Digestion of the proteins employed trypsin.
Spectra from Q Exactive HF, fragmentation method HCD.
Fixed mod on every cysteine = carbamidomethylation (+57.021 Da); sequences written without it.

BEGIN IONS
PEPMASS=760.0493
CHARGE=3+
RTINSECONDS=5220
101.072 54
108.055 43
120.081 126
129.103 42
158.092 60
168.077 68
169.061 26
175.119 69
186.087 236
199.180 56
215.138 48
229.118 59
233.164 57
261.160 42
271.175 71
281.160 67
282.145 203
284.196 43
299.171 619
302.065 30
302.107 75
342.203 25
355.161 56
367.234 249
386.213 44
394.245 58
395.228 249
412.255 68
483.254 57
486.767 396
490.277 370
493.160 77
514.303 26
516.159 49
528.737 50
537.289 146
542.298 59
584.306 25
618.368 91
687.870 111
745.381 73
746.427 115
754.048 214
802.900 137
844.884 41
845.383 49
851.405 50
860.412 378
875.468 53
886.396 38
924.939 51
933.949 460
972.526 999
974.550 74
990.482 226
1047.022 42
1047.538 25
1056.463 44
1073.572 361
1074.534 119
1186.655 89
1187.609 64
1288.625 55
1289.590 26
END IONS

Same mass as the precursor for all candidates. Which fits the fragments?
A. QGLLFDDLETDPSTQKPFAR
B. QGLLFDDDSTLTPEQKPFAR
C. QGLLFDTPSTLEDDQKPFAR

Option B: QGLLFDDDSTLTPEQKPFAR. For the b and y ions, the match counts are 13 for A, 20 for B and 12 for C.

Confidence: high
Peak annotations:
101.072 → a1
120.081 → immonium F
158.092 → a2
168.077 → b2-18
169.061 → b2-17
175.119 → y1
186.087 → b2
215.138 → TL internal
233.164 → LF-28 internal
261.160 → LF internal
271.175 → a3
281.160 → b3-18
282.145 → b3-17
284.196 → GLL internal
299.171 → b3
355.161 → PEQ internal
394.245 → b4-18
395.228 → b4-17
412.255 → b4
483.254 → PEQK internal
486.767 → y8^2
490.277 → y4
537.289 → y9^2
542.298 → b5-17
618.368 → y5
687.870 → y12^2
745.381 → y13^2
746.427 → y6
754.048 → prec-18^3
802.900 → y14^2
851.405 → y15-18^2
860.412 → y15^2
875.468 → y7
886.396 → b8-18
924.939 → y16-18^2
933.949 → y16^2
972.526 → y8
990.482 → y17^2
1047.022 → y18^2
1073.572 → y9
1186.655 → y10
1289.590 → b12-17